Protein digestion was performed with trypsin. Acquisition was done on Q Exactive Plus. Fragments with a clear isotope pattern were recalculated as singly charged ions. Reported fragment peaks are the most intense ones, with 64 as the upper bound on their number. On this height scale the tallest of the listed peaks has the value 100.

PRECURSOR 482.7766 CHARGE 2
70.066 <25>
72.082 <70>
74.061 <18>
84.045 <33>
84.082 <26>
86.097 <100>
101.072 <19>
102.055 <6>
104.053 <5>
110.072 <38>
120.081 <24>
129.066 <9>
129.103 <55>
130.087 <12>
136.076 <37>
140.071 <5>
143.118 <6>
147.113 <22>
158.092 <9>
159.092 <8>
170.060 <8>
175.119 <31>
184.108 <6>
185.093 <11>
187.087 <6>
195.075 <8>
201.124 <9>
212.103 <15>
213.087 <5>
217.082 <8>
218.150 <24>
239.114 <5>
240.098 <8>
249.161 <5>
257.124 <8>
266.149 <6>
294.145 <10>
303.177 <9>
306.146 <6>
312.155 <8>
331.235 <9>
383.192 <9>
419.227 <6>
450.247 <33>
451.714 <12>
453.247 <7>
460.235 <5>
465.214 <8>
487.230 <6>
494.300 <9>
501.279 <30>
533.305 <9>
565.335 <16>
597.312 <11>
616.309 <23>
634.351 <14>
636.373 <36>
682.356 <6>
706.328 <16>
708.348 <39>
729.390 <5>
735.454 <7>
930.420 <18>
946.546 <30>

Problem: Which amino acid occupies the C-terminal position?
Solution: K, that is, lysine.

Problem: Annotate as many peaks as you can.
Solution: Imm-L/I 86.097 | Imm-V 72.082 | y1-H2O+ 129.103 | Imm-Y 136.076 | y6+ 636.373 | Imm-Q-NH3 84.045 | Imm-K-NH3 84.082 | y2+ 218.150 | b6-H2O+ 616.309 | y1+ 147.113 | a1+ 101.072 | Imm-T 74.061 | y5+ 565.335 | b2-H2O+ 212.103 | y1-NH3+ 130.087 | b4-NH3+ 383.192 | y3+ 331.235 | y2-NH3+ 201.124 | y4+ 494.300 | b3-NH3+ 312.155 | b5-H2O+ 453.247 | int AAY 306.146 | int AAYI 419.227 | b2-NH3+ 213.087 | b7-H2O+ 729.390

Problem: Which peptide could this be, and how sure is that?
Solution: QTVAAYIAK
Confidence: 0.99